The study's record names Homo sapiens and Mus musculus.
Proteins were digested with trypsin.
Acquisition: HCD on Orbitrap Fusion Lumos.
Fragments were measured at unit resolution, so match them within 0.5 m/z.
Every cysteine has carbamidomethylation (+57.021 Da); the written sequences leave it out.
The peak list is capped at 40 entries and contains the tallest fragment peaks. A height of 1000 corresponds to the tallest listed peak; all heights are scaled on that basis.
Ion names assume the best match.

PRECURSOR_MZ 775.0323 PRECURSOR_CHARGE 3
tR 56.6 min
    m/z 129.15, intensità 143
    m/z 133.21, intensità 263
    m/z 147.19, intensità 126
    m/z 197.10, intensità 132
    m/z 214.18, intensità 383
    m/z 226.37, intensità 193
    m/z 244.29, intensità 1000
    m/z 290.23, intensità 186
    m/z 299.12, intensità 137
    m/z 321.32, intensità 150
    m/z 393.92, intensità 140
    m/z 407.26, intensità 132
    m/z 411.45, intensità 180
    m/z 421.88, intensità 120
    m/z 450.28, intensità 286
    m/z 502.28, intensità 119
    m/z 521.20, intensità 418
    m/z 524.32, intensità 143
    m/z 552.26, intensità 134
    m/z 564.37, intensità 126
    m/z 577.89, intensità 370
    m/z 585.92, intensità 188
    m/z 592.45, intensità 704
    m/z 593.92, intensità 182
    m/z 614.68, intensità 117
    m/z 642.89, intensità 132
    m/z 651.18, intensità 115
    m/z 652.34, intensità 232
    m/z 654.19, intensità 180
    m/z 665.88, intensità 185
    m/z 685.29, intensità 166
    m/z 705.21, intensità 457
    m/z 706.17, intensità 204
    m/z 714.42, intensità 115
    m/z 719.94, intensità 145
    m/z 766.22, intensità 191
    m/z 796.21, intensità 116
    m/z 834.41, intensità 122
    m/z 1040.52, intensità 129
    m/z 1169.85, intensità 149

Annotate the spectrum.
y1 +K: 147.19
y2 +P: 244.29
y3 +Y: 407.26
y5 +AN: 592.45
y6 +L: 705.21
y7 +E: 834.41
y9^2+ +CC: 577.89
y16^3+: 652.34
b2 +VN: 214.18
b6: 564.37
b11: 1169.85
y1-H2O: 129.15
y2-H2O: 226.37
b2-NH3: 197.10
y4 or b10^2+: 521.20
b18^2+ or b10: 1040.52
y6 iso1: 706.17

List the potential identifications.
- VNVGGHSYLLECCELANYPK [99%]